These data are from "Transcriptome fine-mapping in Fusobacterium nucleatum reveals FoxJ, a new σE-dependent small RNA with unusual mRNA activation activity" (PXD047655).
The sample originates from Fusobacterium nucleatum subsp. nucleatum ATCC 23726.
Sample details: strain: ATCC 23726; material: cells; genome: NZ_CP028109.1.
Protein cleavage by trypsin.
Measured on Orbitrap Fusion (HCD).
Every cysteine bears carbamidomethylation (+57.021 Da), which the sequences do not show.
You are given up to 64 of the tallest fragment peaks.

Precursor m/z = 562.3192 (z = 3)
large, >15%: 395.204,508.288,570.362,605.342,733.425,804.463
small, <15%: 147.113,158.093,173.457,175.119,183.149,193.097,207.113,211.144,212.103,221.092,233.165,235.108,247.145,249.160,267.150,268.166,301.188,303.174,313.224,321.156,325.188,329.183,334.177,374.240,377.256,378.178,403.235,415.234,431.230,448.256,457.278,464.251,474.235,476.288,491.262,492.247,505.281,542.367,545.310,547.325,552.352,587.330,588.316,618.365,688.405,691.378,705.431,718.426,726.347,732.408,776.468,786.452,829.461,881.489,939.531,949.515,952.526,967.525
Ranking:
1. KLASGIYAYLPLGYR (prob. 99%)
Modified residues: none | Elemental formula: C81H125N19O20 | Explained intensity: 83% | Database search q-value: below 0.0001 | Protein match: Proline--tRNA ligase (proS, Q8RIE2) | Location: 34-48 | Taxon: Fusobacterium nucleatum | Stretches of unproven order: K1-A3, S4-G5, G13-Y14
Identified fragments: 158.093 = y1-NH3, 175.119 = y1, 183.149 = int LP-CO, 193.097 = int GY-CO, 207.113 = int YA-CO, 211.144 = int LP, 221.092 = int GY, 235.108 = int YA, 268.166 = int PLG, 303.174 = y5^2, 313.224 = b3, 321.156 = y2-NH3, 329.183 = int LASG, 334.177 = int GIY, 378.178 = y3-NH3, 395.204 = y3, 431.230 = int PLGY, 457.278 = b5, 491.262 = y4-NH3, 508.288 = y4, 542.367 = a6, 552.352 = b6-H2O, 570.362 = b6, 588.316 = y5-NH3, 605.342 = y5, 705.431 = a7, 718.426 = y6, 733.425 = b7, 776.468 = a8, 786.452 = b8-H2O, 804.463 = b8, 881.489 = y7, 939.531 = a9, 949.515 = b9-H2O, 952.526 = y8, 967.525 = b9